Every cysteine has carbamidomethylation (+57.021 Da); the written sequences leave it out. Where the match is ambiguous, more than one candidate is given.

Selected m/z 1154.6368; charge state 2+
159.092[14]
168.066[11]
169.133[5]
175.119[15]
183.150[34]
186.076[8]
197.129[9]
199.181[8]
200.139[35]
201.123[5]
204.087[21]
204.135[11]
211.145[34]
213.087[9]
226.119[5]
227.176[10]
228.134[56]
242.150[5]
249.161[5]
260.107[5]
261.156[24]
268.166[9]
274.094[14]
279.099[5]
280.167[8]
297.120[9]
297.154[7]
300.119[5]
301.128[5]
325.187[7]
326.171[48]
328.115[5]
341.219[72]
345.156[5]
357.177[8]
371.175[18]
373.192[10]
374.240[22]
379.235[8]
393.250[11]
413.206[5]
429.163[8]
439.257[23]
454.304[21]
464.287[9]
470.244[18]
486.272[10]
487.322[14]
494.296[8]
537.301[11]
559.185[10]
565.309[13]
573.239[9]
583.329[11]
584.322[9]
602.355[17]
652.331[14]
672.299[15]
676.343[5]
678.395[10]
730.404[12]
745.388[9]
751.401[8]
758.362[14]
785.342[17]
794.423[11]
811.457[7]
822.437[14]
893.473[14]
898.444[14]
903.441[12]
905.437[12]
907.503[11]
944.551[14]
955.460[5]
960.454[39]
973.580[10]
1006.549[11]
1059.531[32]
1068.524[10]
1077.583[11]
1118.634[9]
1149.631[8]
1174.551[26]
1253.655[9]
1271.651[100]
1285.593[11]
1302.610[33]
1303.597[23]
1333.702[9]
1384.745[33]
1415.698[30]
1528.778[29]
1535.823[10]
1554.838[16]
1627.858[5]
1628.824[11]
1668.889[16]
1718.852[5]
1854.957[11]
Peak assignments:
| m/z | ion |
|---|---|
| 1271.651 | y12 |
| 341.219 | b3 |
| 228.134 | b2 |
| 326.171 | int(LPD) |
| 200.139 | a2 |
| 1384.745 | y13 |
| 439.257 | int(LLPD) |
| 374.240 | y4 |
| 454.304 | b4 |
| 602.355 | y6 |
| 1554.838 | y15 |
| 1668.889 | y16 |
| 944.551 | y9 |
| 487.322 | y5 |
| 159.092 | immonium W |
| 730.404 | y7 |
| 204.135 | y2 |
| 1854.957 | y17 |
| 794.423 | b7-NH3 |
| 907.503 | b8-NH3 |
| 1253.655 | y12-H2O |
| 357.177 | int(LQD) |
| 429.163 | int(PDDT) |
| 811.457 | b7 |
| 328.115 | int(PDD) |
Rank 1: NILLWNGLLPDDTLQDLGLGK, firm, 98%
Modified residues: none
Molecular formula: C105H170N26O32
Precursor mass error: +5.0 ppm
Protein's organism: Mus musculus
Order not fixed by the main ion series: N1-I2, P10-D12, T13-L14, G18-L19, G20-K21

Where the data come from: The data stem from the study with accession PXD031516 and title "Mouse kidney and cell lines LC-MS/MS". Source species: Mus musculus. Conditions of this sample: genotype: wild type. Digestion: trypsin. Fragmentation was carried out by HCD.